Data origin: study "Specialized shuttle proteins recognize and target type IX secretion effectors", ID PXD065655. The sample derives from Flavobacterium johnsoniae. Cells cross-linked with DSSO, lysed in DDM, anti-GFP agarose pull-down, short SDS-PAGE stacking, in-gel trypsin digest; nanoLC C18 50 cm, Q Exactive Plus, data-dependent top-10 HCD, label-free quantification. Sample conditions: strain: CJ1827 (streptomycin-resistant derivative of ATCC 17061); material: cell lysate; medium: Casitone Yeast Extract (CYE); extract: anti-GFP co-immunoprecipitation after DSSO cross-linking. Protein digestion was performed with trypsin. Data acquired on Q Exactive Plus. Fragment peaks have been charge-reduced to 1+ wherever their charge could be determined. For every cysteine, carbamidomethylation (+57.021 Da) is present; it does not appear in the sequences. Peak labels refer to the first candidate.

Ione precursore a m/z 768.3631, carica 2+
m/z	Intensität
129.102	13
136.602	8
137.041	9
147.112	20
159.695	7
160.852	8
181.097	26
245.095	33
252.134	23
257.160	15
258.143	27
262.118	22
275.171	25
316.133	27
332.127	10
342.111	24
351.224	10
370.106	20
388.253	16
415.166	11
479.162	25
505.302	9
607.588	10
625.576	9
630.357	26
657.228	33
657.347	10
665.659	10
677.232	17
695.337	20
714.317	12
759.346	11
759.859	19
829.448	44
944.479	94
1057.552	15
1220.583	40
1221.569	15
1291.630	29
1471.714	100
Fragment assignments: 129.102: y1-H2O, 147.112: y1, 181.097: b2-CH4SO, 245.095: b2, 252.134: b3-CH4SO, 257.160: y2-H2O, 258.143: y2-NH3, 275.171: y2, 316.133: b3, 332.127: internal PAM[Dioxidation], 388.253: y3, 415.166: b4-CH4SO, 479.162: b4, 630.357: y5, 759.346: p-H2O²⁺, 759.859: p-NH3²⁺, 829.448: y7, 944.479: y8, 1057.552: y9, 1220.583: y10, 1291.630: y11
Proposed sequence: M[Oxidation]PAM[Dioxidation]LDAQNQLQK
Confidence in the match: 0.85
Next best: none
Mods: oxidation on M1 and dioxidation on M4
Molecular formula: C62H106N18O23S2
Matched intensity: 61%
Bond coverage: 9 of 12
Observed mass: 1534.712 Da